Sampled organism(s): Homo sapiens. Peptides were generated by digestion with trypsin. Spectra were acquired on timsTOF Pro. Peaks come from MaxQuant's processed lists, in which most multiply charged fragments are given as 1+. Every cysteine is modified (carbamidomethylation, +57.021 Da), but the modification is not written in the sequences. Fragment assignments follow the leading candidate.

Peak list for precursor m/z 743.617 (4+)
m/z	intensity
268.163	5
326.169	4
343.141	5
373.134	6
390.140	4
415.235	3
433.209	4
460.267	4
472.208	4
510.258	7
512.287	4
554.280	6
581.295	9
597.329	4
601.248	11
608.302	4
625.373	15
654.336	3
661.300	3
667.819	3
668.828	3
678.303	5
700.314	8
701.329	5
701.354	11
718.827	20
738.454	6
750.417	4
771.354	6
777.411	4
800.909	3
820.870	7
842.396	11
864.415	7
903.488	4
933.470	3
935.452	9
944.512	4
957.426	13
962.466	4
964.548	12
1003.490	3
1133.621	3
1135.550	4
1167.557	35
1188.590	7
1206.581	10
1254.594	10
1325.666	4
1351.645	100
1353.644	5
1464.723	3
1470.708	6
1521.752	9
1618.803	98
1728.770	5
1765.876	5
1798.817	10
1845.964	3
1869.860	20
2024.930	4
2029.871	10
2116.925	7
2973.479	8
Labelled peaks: y3 +CHR at 472.208; y4 +E at 601.248; y5 +V at 700.314; y6 +A at 771.354; y7 +A at 842.396; y8 +D at 957.426; y10 +PL at 1167.557; y11 +S at 1254.594; y12 +P at 1351.645; y13 +I at 1464.723; y14 +G at 1521.752; y15 +P at 1618.803; y16 +F at 1765.876; b4 at 608.302; b9 at 1206.581; b10 +F at 1353.644; y12-NH3^2+ at 667.819; y15-H2O^2+ at 800.909; b7-H2O at 944.512; b9-H2O at 1188.590; b10-NH3^2+ at 668.828; a10 at 1325.666; int(PLD) at 326.169; int(QDE) at 373.134; int(FPGI) at 415.235; int(PSPLD) at 510.258; int(PSPLDA) at 581.295
Best hit: GYPK[Hex]LLQDEFPGIPSPLDAAVECHR, 0.85
Mods: a hexose on K4
Monoisotopic mass: 2970.4433 Da
Intensity explained: 61%
Backbone bonds with an ion: 14 of 24
Protein: Hemopexin (HPX, P02790)
Location: 127-151
Organism: Homo sapiens
Residues whose order the peaks leave open: G1-K4, L5-E9, P16-L17, C23-R25